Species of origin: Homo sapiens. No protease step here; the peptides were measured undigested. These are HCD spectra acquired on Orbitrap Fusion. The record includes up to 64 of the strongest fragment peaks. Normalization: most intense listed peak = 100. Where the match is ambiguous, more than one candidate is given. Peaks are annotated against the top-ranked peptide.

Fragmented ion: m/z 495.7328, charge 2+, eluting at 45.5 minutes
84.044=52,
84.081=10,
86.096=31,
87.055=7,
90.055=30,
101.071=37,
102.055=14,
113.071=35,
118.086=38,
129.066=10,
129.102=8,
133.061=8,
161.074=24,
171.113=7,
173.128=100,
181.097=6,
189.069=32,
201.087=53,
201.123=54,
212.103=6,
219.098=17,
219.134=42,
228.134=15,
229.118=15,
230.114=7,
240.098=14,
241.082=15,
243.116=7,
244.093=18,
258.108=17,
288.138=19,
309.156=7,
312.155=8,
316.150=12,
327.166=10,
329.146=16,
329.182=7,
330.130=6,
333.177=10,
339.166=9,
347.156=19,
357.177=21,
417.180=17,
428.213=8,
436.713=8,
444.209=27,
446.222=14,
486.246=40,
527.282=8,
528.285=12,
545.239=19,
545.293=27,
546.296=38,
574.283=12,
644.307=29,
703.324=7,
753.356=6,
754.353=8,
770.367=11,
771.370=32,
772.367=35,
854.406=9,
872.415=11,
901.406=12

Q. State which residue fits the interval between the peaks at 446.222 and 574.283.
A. Spacing 128.061 -> glutamine (Q), residue mass 128.059.

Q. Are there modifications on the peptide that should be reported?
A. No.

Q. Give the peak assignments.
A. 90.055 -> y1 +A; 219.098 -> y2 +E; 347.156 -> y3 +Q; 446.222 -> y4 +V; 574.283 -> y5 +Q; 703.324 -> y6 +E; 189.069 -> b2 +GM; 288.138 -> b3 +V; 417.180 -> b4 +E; 545.239 -> b5 +Q; 644.307 -> b6 +V; 772.367 -> b7 +Q; 901.406 -> b8 +E; 201.087 -> y2-H2O; 329.146 -> y3-H2O; 330.130 -> y3-NH3; 428.213 -> y4-H2O; 754.353 -> b7-H2O; 161.074 -> a2; 339.166 -> internal VEQ-H2O; 357.177 -> internal VEQ; 84.044 -> Imm-E-H2O; 101.071 -> Imm-Q; 102.055 -> Imm-E

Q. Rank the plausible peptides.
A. GMVEQVQEA (99%)

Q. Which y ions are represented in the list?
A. y1, y2, y3, y4, y5 and y6.

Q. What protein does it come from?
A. Probable E3 ubiquitin-protein ligase HECTD4 (HECTD4, Q9Y4D8), residues 1239 to 1247.